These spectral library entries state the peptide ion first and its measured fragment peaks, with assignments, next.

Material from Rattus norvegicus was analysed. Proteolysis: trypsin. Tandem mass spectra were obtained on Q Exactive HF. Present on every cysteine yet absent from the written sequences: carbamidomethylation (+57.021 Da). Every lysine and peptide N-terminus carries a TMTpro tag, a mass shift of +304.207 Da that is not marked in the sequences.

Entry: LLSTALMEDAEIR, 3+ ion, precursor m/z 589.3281
158.092	5	y1-NH3
169.134	8	?
175.119	21	y1
217.137	9	?
233.095	5	ME-CO internal
261.090	5	ME internal
271.177	8	y2-NH3
288.203	34	y2
305.215	5	whole tag
316.114	7	EDA internal
376.117	5	MED internal
390.304	7	a1
417.246	6	y3
418.299	52	b1
436.255	5	?
488.283	47	y4
531.383	35	b2
564.314	7	?
600.404	30	b3-H2O
603.310	44	y5
618.415	23	b3
675.435	7	?
676.385	6	?
683.441	32	?
701.452	69	b4-H2O
714.342	10	y6-H2O
719.462	44	b4
726.484	8	?
732.352	87	y6
746.473	5	?
754.479	6	?
762.505	8	a5
772.489	33	b5-H2O
790.499	81	b5
807.418	6	?
833.469	6	?
863.392	100	y7
903.583	23	b6
976.477	34	y8
1047.513	10	y9
Confidence: confident, 99%

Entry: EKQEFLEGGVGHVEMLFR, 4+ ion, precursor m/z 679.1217
110.071	79	imm H
120.081	31	imm F
167.093	15	GH-CO internal
175.119	19	y1
195.088	14	GH internal
451.320	24	?
564.404	10	?
566.312	25	y4
661.420	10	?
695.355	81	y5
794.423	97	y6
866.559	11	b2
931.482	49	y7
988.504	82	y8
994.618	16	b3
1113.604	9	?
1123.660	66	b4
1144.593	15	y10
1200.110	9	?
1201.614	71	y11
1242.734	12	a5
1270.729	73	b5
1312.645	9	y12-H2O
1330.658	39	y12
1383.814	46	b6
1443.742	18	y13
1512.856	40	b7
1569.878	26	b8
1590.813	9	y14
1626.898	100	b9
1697.974	17	a10
1725.967	30	b10
1782.988	63	b11
1892.053	21	a12
1920.048	17	b12
2148.159	19	b14
2392.177	17	?
2552.323	23	?
2555.333	36	?
2713.458	74	precursor
Confidence: confident, 99%

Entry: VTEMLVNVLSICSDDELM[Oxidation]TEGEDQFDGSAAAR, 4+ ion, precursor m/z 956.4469
120.081	4	imm F
138.055	4	?
175.119	6	y1
186.124	6	VN-CO internal
214.119	10	VN internal
246.156	5	y2
326.171	4	?
327.203	4	LVN internal
388.231	5	y4
404.283	4	b1
451.320	5	?
478.124	5	CSDD internal
532.284	25	y6
607.167	4	?
633.379	6	?
634.374	23	b3
647.311	16	y7
720.250	4	?
760.453	4	?
765.414	74	b4
794.380	18	y8
878.498	100	b5
905.412	5	y9-NH3
922.438	14	y9
977.566	58	b6
1037.465	17	y10
1091.610	28	b7
1166.508	5	y11
1190.677	37	b8
1205.514	3	y12-H2O
1223.530	36	y12
1303.763	5	b9
1334.561	4	y13-H2O
1352.573	11	y13
1372.781	5	b10-H2O
1435.610	4	y14-H2O
1453.620	20	y14
1536.655	7	y15-CH4SO
1600.656	6	y15
1913.059	18	?
Confidence: confident, 99%

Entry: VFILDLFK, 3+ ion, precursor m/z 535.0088
120.081	49	imm F
168.103	2	?
183.113	2	?
201.123	12	LD-CO internal
229.118	13	LD internal
230.170	6	?
232.177	2	?
233.165	6	FI-CO internal
233.180	4	?
261.160	2	FI internal
296.197	2	?
305.215	9	whole tag
321.210	2	?
342.202	5	ILD internal
348.257	6	?
376.288	7	a1
388.288	4	?
403.279	2	?
404.283	42	b1
450.317	4	?
451.320	84	y1
523.357	5	a2
550.349	4	?
551.352	100	b2
597.386	3	?
598.389	86	y2
636.441	11	a3
663.432	4	?
664.436	91	b3
702.426	3	?
711.473	12	y3
729.447	3	?
758.433	2	?
777.520	11	b4
826.499	15	y4
873.461	2	?
891.544	2	?
892.546	92	b5
939.584	2	y5
1005.631	4	b6
Confidence: confident, 99%